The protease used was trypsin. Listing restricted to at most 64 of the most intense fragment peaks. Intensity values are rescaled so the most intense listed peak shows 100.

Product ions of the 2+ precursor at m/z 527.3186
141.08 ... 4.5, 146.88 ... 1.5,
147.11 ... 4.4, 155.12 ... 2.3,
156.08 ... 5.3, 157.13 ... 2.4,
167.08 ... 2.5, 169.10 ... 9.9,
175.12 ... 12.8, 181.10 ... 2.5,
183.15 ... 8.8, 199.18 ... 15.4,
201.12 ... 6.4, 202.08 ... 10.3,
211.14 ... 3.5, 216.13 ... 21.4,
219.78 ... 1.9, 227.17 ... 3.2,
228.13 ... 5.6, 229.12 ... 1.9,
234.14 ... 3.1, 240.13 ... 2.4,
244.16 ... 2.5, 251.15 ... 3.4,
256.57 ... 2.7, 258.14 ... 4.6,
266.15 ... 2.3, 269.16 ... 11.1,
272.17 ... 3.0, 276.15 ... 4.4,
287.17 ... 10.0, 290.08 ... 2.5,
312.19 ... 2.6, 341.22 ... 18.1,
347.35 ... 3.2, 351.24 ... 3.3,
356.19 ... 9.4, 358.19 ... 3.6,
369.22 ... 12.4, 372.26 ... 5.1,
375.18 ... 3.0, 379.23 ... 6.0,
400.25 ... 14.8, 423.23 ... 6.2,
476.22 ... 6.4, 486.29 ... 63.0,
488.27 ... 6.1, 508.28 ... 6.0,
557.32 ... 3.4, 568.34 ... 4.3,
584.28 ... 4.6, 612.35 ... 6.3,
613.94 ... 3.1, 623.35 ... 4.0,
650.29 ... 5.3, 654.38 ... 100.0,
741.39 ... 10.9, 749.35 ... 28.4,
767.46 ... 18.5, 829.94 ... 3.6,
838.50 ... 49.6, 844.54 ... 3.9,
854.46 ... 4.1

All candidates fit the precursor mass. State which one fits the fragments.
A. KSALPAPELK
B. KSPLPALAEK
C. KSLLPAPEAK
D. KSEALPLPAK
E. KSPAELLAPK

Option A.

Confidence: 90%
Marked peaks: {"147.11": "y1", "486.29": "y4", "557.32": "y5", "654.38": "y6", "767.46": "y7", "838.50": "y8", "216.13": "b2", "287.17": "b3", "400.25": "b4", "568.34": "b6", "269.16": "b3-H2O", "372.26": "a4", "169.10": "int PA", "183.15": "int LP-CO", "211.14": "int LP", "266.15": "int PAP", "508.28": "int PAPEL"}